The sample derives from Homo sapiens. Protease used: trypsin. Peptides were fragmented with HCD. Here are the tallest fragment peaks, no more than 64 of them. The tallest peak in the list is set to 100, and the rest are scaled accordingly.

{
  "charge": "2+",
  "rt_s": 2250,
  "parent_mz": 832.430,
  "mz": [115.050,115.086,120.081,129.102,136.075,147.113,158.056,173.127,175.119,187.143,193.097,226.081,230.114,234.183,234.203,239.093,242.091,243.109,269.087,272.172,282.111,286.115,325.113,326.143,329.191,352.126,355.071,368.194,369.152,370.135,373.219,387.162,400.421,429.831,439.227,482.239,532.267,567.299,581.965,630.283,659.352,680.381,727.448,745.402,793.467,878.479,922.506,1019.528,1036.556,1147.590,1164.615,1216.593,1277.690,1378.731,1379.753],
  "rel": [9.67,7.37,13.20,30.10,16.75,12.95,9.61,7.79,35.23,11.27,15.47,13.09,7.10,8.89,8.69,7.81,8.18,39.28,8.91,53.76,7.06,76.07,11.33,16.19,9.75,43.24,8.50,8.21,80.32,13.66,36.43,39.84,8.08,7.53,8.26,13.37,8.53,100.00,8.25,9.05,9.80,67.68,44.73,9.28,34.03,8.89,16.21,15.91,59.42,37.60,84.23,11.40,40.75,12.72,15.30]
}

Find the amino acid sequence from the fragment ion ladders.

The neutral mass is 1662.845 Da for the 2+ precursor at m/z 832.430.

y series, C-terminal residue first, counted from water plus a proton (19.018):
y1 175.119: +156.101 = R
y2 272.172: +97.053 = P
y3 373.219: +101.047 = T
y5 567.299: +194.080 = a gap (could be G + H, in either order)
y6 680.381: +113.082 = L/I
y7 793.467: +113.086 = L/I
y8 922.506: +129.039 = E
y9 1036.556: +114.050 = N
y10 1164.615: +128.059 = Q
y11 1277.690: +113.075 = L/I
y12 1378.731: +101.041 = T
Gap between the last y ion and the whole peptide (MH+): 285.12 = a gap that this step does not resolve

We read the b series from the N-terminus, starting from a proton (1.007):
b1 158.056: +157.049 = N with the terminal +43.01
b2 286.115: +128.059 = Q
b3 387.162: +101.047 = T

That gives [Carbamyl]-NQTLQNELL[194.080]TPR; these steps do not settle the rest. Leu and Ile weigh the same, so both are written L.

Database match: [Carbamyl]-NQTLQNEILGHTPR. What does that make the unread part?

Gap 194.080 -> GH (194.080)
The peptide's calculated mass is 1662.844 Da.

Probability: 0.99
Annotated peaks: 175.119 = y1, 272.172 = y2, 373.219 = y3, 567.299 = y5, 680.381 = y6, 793.467 = y7, 922.506 = y8, 1036.556 = y9, 1164.615 = y10, 1277.690 = y11, 1378.731 = y12, 158.056 = b1, 286.115 = b2, 387.162 = b3, 1019.528 = y9-17, 1147.590 = y10-17, 269.087 = b2-17, 369.152 = b3-18, 370.135 = b3-17, 482.239 = b4-18, 230.114 = int(QT), 243.109 = int(QN)